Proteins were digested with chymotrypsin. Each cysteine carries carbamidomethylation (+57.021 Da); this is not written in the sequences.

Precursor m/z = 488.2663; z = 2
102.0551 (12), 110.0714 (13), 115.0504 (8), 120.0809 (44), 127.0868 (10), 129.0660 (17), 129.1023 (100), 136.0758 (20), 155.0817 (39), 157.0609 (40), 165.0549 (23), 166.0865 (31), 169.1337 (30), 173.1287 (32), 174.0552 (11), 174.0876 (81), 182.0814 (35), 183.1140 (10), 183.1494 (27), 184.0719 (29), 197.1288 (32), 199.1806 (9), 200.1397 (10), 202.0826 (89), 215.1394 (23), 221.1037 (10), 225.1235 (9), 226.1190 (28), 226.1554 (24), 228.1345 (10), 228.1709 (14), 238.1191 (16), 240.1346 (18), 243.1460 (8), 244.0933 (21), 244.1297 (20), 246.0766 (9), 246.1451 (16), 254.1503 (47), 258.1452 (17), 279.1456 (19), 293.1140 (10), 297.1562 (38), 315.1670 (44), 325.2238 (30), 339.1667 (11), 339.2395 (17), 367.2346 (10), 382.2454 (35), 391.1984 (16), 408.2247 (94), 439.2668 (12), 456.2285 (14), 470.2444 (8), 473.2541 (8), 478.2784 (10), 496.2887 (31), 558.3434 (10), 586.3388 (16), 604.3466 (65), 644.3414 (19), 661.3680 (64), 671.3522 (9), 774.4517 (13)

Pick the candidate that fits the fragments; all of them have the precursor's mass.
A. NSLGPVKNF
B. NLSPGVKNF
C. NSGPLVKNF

NSLGPVKNF, listed as A. b and y ions matched to peaks: 8 for A, 6 for B and 5 for C.

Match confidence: 0.99
Marked peaks: 408.22 [y3] | 202.08 [b2] | 174.09 [a2] | 604.35 [y5] | 661.37 [y6] | 254.15 [y4 2+] | 120.08 [immonium F] | 315.17 [b3] | 155.08 [internal GP] | 297.16 [b3-H2O] | 382.25 [internal GPVK] | 197.13 [internal PV] | 166.09 [y1] | 325.22 [internal PVK] | 169.13 [internal PV-CO] | 184.07 [b2-H2O] | 644.34 [y6-NH3] | 240.13 [internal SLG-H2O] | 258.15 [internal SLG] | 391.20 [y3-NH3] | 228.17 [internal VK] | 774.45 [y7] | 439.27 [internal PVKN] | 127.09 [internal GP-CO] | 367.23 [internal LGPV] | 243.15 [internal KN]